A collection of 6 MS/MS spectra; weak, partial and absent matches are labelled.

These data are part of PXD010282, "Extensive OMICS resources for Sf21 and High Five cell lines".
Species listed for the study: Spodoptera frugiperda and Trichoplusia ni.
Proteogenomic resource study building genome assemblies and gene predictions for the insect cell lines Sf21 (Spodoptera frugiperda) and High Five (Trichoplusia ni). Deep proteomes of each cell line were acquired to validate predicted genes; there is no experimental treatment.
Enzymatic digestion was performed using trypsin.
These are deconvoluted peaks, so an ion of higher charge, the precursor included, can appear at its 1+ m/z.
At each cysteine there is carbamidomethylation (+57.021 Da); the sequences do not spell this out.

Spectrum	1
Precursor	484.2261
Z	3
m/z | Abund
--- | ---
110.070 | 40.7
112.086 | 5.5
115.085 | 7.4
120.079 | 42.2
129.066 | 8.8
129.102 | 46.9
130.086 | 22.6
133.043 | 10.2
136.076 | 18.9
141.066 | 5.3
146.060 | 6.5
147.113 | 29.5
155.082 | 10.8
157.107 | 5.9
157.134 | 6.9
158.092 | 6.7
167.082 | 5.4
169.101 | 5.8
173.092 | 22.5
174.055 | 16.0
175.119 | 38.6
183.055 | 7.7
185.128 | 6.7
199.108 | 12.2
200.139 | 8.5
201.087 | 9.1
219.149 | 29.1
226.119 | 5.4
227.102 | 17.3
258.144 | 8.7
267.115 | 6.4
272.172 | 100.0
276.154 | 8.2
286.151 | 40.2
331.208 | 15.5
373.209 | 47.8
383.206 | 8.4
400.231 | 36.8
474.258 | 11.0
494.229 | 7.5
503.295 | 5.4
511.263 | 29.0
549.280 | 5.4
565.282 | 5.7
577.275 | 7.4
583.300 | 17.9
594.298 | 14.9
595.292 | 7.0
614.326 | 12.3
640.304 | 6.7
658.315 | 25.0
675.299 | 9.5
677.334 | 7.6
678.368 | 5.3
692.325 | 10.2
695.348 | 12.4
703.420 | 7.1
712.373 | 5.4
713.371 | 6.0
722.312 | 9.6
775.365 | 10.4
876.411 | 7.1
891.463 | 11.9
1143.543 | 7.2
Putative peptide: REPQTM[+15.9949]W[+31.9898]TPEK
Assignment confidence: 90%
Peaks accounted for:
147.113 → y1 +K
276.154 → y2 +E
373.209 → y3 +P
474.258 → y4 +T
692.325 → y5 +W[+31.9898]
286.151 → b2 +RE
383.206 → b3 +P
511.263 → b4 +Q
129.102 → y1-H2O
130.086 → y1-NH3
258.144 → y2-H2O
675.299 → y5-NH3
775.365 → y6-CH4SO
876.411 → y7-CH4SO
594.298 → b5-H2O
695.348 → b6-CH4SO
112.086 → imm. R-NH3

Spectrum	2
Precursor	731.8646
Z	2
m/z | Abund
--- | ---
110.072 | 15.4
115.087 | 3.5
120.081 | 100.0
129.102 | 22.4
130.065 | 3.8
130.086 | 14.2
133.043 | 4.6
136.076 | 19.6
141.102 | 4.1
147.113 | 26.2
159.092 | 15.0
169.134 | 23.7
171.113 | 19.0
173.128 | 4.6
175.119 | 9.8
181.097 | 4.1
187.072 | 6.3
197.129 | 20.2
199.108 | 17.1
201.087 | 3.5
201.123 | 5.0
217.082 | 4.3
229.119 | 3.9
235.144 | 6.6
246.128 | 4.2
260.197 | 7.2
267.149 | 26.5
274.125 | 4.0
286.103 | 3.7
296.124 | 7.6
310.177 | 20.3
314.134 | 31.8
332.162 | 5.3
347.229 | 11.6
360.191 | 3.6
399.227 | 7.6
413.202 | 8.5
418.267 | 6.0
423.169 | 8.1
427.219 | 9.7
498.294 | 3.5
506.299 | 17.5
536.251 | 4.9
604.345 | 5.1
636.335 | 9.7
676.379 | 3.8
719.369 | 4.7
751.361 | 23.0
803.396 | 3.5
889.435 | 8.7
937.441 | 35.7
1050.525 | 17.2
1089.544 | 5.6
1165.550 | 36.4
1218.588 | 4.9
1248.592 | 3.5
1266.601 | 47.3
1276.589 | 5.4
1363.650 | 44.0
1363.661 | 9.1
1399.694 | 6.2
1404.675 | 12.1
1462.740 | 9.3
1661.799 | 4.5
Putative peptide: VPTDLWDW[+31.9898]ASLK
Assignment confidence: 65%
Not ruled out: VPTDLW[+31.9898]DWASLK (20%)
The fragments leave the site open.
Peaks accounted for (best match):
147.113 → y1 +K
260.197 → y2 +L
347.229 → y3 +S
418.267 → y4 +A
636.335 → y5 +W[+31.9898]
751.361 → y6 +D
937.441 → y7 +W
1050.525 → y8 +L
1165.550 → y9 +D
1266.601 → y10 +T
1363.650 → y11 +P
197.129 → b2 +VP
413.202 → b4 +TD
129.102 → y1-H2O
130.086 → y1-NH3
1248.592 → y10-H2O
169.134 → a2
171.113 → int PT-CO
173.128 → int SL-CO
181.097 → int PT-H2O
199.108 → int PT
201.123 → int SL
217.082 → int TD
229.119 → int DL
296.124 → int PTD-H2O
314.134 → int PTD
427.219 → int PTDL
159.092 → imm. W

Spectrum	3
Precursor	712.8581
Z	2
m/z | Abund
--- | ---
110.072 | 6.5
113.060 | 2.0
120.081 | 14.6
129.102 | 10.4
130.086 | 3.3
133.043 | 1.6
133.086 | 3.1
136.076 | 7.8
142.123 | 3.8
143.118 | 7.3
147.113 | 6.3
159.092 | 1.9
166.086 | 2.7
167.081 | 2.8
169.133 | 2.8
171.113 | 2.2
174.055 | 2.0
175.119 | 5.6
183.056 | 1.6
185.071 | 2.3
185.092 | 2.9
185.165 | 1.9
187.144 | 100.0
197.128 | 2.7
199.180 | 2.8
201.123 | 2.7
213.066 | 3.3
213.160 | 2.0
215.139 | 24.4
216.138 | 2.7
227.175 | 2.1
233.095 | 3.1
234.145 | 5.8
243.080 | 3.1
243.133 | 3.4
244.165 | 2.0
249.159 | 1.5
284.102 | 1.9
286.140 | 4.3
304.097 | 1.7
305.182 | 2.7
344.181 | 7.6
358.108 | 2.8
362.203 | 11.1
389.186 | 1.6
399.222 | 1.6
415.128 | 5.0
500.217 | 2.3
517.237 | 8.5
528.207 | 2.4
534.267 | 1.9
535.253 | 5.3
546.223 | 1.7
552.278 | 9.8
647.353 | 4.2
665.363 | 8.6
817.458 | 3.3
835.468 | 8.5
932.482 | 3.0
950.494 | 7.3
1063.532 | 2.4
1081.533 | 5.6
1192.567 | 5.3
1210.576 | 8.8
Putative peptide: TIEMDGLLW[+3.9949]GASK
Assignment confidence: 90%
Peaks accounted for:
147.113 → y1 +K
234.145 → y2 +S
305.182 → y3 +A
362.203 → y4 +G
552.278 → y5 +W[+3.9949]
665.363 → y6 +L
835.468 → y8 +GL
950.494 → y9 +D
1081.533 → y10 +M
1210.576 → y11 +E
215.139 → b2 +TI
344.181 → b3 +E
129.102 → y1-H2O
130.086 → y1-NH3
534.267 → y5-H2O
535.253 → y5-NH3
647.353 → y6-H2O
817.458 → y8-H2O
932.482 → y9-H2O
1192.567 → y11-H2O
197.128 → b2-H2O
187.144 → a2
143.118 → int GL-CO
171.113 → int GL
199.180 → int LL-CO
227.175 → int LL
243.133 → int IE
286.140 → int DGL
304.097 → int MDG
399.222 → int DGLL
159.092 → imm. W

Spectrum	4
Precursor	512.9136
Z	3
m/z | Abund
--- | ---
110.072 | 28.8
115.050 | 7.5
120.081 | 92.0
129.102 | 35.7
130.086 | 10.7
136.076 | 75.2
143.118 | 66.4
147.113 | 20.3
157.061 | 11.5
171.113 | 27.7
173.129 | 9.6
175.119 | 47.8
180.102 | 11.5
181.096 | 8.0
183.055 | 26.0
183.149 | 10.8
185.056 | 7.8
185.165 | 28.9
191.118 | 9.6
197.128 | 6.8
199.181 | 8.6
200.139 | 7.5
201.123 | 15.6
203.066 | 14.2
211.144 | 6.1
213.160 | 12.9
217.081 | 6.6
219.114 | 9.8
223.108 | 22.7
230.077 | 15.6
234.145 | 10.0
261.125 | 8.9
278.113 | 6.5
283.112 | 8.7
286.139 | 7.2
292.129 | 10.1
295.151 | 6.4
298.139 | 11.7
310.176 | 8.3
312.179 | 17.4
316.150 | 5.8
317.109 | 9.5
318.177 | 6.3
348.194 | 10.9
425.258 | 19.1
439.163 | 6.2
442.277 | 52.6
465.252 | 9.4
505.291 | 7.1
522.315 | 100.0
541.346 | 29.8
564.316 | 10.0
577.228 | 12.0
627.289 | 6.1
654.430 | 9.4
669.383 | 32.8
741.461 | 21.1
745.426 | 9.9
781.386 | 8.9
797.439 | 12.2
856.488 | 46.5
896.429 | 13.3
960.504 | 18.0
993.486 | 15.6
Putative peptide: SN[+0.9840]NIM[+15.9949]YQFPLHR
Assignment confidence: 95%
Peaks accounted for:
175.119 → y1 +R
312.179 → y2 +H
425.258 → y3 +L
522.315 → y4 +P
669.383 → y5 +F
797.439 → y6 +Q
960.504 → y7 +Y
203.066 → b2 +SN[+0.9840]
317.109 → b3 +N
577.228 → b5 +IM[+15.9949]
295.151 → y2-NH3
505.291 → y4-NH3
185.056 → b2-H2O
183.149 → int PL-CO
211.144 → int PL
230.077 → int N[+0.9840]N
261.125 → int IM[+15.9949]
292.129 → int YQ
439.163 → int M[+15.9949]YQ
110.072 → imm. H
120.081 → imm. F
136.076 → imm. Y

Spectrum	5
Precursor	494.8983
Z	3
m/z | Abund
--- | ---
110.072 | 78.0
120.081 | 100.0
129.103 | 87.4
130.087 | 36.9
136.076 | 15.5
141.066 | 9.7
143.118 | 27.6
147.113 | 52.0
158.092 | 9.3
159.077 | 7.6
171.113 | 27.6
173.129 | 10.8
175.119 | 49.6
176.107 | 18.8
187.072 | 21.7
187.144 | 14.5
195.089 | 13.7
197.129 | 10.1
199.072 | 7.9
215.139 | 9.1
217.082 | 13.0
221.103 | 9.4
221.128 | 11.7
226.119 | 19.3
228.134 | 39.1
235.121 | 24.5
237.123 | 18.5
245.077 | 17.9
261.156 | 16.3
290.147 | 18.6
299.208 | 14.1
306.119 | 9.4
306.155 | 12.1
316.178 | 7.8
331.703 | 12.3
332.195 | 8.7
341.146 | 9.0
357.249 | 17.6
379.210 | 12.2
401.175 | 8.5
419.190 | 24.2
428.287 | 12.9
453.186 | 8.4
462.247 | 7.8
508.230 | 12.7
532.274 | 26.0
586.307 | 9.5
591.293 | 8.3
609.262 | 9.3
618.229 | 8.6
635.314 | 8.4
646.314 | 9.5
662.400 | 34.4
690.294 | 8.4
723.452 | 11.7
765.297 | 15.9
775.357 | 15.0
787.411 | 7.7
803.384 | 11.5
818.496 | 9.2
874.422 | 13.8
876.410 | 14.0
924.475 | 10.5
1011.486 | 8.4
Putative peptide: [+27.9949]-ASEVGHAINDEANK
Assignment confidence: 80%
Not ruled out: AS[+27.9949]EVGHAINDEANK (10%)
The fragments leave the site open.
Peaks accounted for (best match):
147.113 → y1 +K
261.156 → y2 +N
332.195 → y3 +A
803.384 → y7
874.422 → y8 +A
1011.486 → y9 +H
187.072 → b2 +[+27.9949]-AS
609.262 → b6
129.103 → y1-H2O
130.087 → y1-NH3
159.077 → a2
379.210 → int GHAI
110.072 → imm. H

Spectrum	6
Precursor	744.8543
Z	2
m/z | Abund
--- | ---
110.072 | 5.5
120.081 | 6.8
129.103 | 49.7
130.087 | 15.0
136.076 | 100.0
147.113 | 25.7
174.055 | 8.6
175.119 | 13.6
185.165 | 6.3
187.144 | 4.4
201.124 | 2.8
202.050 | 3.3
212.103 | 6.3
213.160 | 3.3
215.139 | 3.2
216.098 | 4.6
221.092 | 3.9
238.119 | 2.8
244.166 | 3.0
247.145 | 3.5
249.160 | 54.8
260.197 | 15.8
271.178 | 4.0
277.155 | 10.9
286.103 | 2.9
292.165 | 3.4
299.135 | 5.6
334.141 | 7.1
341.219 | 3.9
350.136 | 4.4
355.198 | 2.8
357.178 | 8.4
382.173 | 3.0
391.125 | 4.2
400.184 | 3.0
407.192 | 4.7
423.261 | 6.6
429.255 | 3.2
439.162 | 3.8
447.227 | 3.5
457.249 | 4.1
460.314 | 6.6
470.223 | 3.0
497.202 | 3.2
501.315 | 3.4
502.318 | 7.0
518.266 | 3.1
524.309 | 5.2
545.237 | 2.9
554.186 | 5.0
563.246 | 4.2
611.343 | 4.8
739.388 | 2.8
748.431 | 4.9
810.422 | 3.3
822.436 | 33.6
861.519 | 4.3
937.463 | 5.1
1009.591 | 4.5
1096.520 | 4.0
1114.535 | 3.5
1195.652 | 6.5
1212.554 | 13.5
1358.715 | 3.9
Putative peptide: LYGW[+31.9898]DPNSTYIK
Assignment confidence: 90%
Peaks accounted for:
147.113 → y1 +K
260.197 → y2 +I
423.261 → y3 +Y
524.309 → y4 +T
611.343 → y5 +S
822.436 → y7 +PN
937.463 → y8 +D
1212.554 → y10 +GW[+31.9898]
277.155 → b2 +LY
129.103 → y1-H2O
130.087 → y1-NH3
249.160 → a2
212.103 → int PN
221.092 → int YG
299.135 → int PNS
391.125 → int GW[+31.9898]D
400.184 → int PNST
439.162 → int YGW[+31.9898]
554.186 → int YGW[+31.9898]D
563.246 → int PNSTY
136.076 → imm. Y